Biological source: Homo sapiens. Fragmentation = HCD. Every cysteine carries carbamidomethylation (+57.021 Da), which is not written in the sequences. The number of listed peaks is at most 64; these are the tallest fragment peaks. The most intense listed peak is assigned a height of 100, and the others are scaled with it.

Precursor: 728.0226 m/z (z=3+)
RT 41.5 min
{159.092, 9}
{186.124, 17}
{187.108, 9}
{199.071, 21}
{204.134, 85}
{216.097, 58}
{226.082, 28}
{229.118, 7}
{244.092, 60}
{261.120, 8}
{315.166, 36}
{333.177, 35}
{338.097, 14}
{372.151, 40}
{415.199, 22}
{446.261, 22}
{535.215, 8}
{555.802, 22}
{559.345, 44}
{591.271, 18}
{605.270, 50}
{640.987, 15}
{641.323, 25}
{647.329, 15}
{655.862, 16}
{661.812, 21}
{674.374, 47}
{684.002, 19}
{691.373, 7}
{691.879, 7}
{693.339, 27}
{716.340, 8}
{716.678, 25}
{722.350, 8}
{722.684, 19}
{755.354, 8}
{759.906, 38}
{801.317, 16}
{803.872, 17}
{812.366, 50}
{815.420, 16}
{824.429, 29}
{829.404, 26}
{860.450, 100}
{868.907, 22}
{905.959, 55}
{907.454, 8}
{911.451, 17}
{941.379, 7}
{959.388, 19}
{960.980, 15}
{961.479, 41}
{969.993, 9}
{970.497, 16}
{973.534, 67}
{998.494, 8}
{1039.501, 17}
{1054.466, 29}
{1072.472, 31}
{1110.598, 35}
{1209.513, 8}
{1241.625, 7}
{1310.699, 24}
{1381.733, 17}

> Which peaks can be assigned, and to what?
159.092 [imm(W)], 186.124 [y2-H2O], 187.108 [y2-NH3], 204.134 [y2], 216.097 [a2], 226.082 [b2-H2O], 229.118 [internal DL], 244.092 [b2], 315.166 [y3-H2O], 333.177 [y3], 372.151 [b3], 415.199 [internal LWD], 446.261 [y4], 535.215 [b4], 555.802 [y9²⁺], 559.345 [y5], 605.270 [b10²⁺], 655.862 [y11²⁺], 661.812 [b11²⁺], 674.374 [y6], 691.373 [y12²⁺], 691.879 [y12²⁺ M+1], 722.350 [p-NH3³⁺], 722.684 [p-NH3³⁺ M+1], 759.906 [y13²⁺], 801.317 [b6], 812.366 [b13²⁺], 815.420 [y14-H2O²⁺], 824.429 [y14²⁺], 860.450 [y7], 868.907 [b14²⁺], 905.959 [y15²⁺], 941.379 [b8-H2O], 959.388 [b8], 960.980 [y16-H2O²⁺], 961.479 [y16-NH3²⁺], 969.993 [y16²⁺], 970.497 [y16²⁺ M+1], 973.534 [y8], 1054.466 [b9-H2O], 1072.472 [b9], 1110.598 [y9], 1310.699 [y11], 1381.733 [y12]

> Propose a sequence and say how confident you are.
NEQYEHASIHLWDLLEGK (prob. 0.99)

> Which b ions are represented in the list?
b2, b3, b4, b6, b8, b9, b10, b11, b13 and b14.